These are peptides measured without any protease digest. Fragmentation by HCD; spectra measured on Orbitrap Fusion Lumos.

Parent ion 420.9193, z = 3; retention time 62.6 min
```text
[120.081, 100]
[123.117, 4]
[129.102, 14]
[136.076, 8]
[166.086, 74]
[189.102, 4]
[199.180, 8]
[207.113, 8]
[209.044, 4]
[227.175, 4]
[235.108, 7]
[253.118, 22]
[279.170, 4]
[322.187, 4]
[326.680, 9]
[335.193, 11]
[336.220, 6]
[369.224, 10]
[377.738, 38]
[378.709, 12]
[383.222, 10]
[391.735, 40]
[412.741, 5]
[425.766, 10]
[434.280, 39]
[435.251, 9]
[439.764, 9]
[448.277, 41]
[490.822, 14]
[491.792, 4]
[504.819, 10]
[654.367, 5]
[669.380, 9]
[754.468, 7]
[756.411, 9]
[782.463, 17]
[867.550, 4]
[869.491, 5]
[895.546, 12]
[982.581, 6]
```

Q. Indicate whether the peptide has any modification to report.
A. No.

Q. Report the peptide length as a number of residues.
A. The peptide is 10 residues long.

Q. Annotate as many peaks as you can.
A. 166.086 is y1 +F, 253.118 is y2 +S, 669.380 is b5, 335.193 is b5^2, 782.463 is b6 +I, 391.735 is b6^2, 895.546 is b7 +L, 448.277 is b7^2, 504.819 is b8^2 +L, 235.108 is y2-18, 120.081 is b2-18^2, 326.680 is b5-17^2, 383.222 is b6-17^2, 439.764 is b7-17^2, 754.468 is a6, 867.550 is a7, 199.180 is IL-28 internal, 227.175 is IL internal

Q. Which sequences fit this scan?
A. KQRQQILLSF
Confidence in the match: 99%